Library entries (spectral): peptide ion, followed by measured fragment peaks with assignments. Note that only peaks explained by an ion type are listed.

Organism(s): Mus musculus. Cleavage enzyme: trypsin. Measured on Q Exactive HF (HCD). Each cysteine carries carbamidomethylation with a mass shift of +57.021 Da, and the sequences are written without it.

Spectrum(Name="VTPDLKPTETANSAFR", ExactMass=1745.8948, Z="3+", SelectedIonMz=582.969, data=[
    (120.081,4596,"Imm-F"),
    (158.092,1383,"y1-NH3"),
    (173.128,5485,"a2"),
    (175.119,6185,"y1"),
    (201.123,4412,"b2"),
    (322.186,676,"y2"),
    (326.169,2625,"internal PDL"),
    (454.265,694,"internal PDLK"),
    (480.256,1877,"y4"),
    (594.299,2960,"y5"),
    (665.337,1441,"y6"),
    (766.387,1751,"y7"),
    (1093.521,10000,"y10")
])
Certainty: 99%

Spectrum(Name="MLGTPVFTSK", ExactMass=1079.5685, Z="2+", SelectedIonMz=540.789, data=[
    (120.081,2532,"Imm-F"),
    (129.102,1622,"y1-H2O"),
    (130.086,645,"y1-NH3"),
    (147.112,1118,"y1"),
    (169.133,1241,"internal PV-CO"),
    (197.128,1661,"internal PV"),
    (217.136,10000,"a2"),
    (234.145,902,"y2"),
    (245.131,1664,"b2"),
    (302.150,715,"b3"),
    (335.191,1566,"y3"),
    (344.193,724,"internal PVF"),
    (445.241,378,"internal TPVF"),
    (464.247,501,"y4-H2O"),
    (482.258,1711,"y4"),
    (660.366,471,"y6-H2O"),
    (678.378,3240,"y6"),
    (818.440,823,"y8-H2O"),
    (836.446,2573,"y8"),
    (949.526,802,"y9")
])
Certainty: 99%